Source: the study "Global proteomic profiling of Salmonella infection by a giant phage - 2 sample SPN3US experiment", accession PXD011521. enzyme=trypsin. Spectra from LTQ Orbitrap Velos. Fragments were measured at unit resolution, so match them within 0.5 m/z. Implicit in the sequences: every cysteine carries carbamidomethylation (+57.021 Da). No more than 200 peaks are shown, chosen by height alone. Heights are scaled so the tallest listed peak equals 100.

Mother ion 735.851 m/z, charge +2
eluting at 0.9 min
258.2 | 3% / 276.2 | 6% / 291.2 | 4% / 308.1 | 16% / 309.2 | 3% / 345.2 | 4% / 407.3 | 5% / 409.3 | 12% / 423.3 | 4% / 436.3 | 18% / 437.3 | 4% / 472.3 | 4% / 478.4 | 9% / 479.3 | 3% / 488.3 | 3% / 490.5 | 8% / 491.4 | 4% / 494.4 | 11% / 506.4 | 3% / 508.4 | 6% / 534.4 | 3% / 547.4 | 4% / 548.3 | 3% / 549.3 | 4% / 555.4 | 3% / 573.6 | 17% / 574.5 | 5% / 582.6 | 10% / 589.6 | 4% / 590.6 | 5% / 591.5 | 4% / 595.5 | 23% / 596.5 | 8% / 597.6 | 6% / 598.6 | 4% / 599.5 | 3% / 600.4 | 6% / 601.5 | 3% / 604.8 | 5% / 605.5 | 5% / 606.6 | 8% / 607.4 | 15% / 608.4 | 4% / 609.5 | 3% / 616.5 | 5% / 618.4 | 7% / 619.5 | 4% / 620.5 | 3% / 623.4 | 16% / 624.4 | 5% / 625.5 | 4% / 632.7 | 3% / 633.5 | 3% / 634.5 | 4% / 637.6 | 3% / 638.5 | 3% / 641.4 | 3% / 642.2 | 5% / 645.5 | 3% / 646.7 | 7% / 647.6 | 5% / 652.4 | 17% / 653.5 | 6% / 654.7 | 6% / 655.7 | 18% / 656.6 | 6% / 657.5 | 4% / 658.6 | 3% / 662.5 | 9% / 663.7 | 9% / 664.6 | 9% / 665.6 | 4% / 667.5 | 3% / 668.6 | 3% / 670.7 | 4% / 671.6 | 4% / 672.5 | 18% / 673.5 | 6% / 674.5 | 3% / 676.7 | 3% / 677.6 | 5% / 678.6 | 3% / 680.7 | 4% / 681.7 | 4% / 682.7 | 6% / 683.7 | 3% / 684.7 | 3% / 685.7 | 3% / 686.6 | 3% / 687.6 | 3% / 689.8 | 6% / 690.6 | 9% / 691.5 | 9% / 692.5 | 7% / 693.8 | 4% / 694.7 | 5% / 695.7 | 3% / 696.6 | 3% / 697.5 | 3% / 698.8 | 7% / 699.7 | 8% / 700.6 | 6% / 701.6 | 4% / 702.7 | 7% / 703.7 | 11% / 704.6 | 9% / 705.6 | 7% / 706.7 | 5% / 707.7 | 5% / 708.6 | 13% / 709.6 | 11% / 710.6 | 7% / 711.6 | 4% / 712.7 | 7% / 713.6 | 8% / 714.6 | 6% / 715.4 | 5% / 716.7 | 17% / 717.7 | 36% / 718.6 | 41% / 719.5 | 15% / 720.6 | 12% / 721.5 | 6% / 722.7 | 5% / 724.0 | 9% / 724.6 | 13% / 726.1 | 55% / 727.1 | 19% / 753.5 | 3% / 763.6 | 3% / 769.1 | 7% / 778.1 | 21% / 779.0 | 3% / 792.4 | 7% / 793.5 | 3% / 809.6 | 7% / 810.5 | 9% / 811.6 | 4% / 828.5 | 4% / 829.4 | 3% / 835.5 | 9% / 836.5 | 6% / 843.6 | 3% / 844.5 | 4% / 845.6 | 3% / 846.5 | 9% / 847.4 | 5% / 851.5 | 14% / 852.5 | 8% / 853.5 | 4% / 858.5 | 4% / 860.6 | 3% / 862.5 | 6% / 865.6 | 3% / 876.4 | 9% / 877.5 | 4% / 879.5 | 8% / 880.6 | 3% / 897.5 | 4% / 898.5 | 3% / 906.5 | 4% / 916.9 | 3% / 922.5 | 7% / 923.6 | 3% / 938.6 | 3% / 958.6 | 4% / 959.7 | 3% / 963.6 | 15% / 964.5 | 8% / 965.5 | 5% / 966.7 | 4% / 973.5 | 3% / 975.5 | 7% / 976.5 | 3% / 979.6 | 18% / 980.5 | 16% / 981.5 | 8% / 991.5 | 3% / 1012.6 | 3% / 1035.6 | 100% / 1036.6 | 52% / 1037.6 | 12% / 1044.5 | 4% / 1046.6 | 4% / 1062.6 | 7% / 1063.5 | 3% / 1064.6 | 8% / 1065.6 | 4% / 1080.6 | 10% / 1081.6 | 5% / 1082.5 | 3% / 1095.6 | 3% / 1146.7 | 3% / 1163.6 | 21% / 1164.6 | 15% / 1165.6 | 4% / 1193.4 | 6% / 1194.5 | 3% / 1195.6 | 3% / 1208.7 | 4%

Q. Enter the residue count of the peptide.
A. 12 residues long.

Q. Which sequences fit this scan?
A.
1) FCQPETLSVYAR: 99%

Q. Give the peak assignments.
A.
m/z 308.1: b2
m/z 409.3: y3
m/z 436.3: b3
m/z 437.3: b3 isotope
m/z 508.4: y4
m/z 582.6: y10^2+
m/z 595.5: y5
m/z 596.5: y5 isotope
m/z 662.5: y11^2+ or b5
m/z 708.6: y6
m/z 809.6: y7
m/z 858.5: b7-18
m/z 876.4: b7
m/z 877.5: b7 isotope
m/z 938.6: y8
m/z 963.6: b8
m/z 964.5: b8 isotope
m/z 1035.6: y9
m/z 1036.6: y9 isotope
m/z 1044.5: b9-18
m/z 1062.6: b9
m/z 1063.5: b9 isotope
m/z 1163.6: y10
m/z 1164.6: y10 isotope
m/z 1208.7: b10-17

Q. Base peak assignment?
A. That's y9 at m/z 1035.6, in other words the last 9 residues (PETLSVYAR), charge 1+.

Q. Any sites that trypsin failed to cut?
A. No missed sites.

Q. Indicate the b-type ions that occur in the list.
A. b2, b3, b7, b8 and b9.